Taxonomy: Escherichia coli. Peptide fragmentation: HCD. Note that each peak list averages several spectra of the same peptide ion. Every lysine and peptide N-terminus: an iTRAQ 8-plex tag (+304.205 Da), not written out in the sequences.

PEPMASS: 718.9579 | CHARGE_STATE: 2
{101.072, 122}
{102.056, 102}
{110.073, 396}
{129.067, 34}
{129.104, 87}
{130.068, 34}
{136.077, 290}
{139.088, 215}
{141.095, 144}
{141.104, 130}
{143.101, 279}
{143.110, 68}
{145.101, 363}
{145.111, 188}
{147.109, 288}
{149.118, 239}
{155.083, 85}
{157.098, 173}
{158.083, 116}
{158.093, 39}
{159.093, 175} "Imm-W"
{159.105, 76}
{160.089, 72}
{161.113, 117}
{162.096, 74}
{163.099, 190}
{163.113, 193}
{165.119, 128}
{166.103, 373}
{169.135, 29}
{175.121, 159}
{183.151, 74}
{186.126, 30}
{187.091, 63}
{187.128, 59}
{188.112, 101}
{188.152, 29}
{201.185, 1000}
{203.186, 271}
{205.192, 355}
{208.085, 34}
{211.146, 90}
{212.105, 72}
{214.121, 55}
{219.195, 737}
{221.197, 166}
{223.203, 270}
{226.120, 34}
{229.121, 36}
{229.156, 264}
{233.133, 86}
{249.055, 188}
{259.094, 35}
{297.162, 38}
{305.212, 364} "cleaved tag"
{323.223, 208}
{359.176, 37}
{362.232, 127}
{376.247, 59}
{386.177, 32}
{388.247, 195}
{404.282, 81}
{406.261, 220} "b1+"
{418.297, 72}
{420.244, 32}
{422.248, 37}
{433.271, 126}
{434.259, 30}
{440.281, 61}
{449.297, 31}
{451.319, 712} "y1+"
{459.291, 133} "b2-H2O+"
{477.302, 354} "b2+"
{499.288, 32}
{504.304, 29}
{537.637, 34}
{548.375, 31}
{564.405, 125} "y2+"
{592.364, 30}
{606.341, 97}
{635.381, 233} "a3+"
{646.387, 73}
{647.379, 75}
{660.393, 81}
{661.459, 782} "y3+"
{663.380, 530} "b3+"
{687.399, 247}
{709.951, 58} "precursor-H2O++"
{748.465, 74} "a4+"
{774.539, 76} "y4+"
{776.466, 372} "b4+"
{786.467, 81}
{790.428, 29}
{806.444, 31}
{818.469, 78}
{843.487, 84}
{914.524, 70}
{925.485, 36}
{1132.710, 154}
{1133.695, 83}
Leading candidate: TAWIPLK (99%)
Modified residues: only the fixed ones | Share of listed intensity explained: 27% | Order not shown by the fragments: none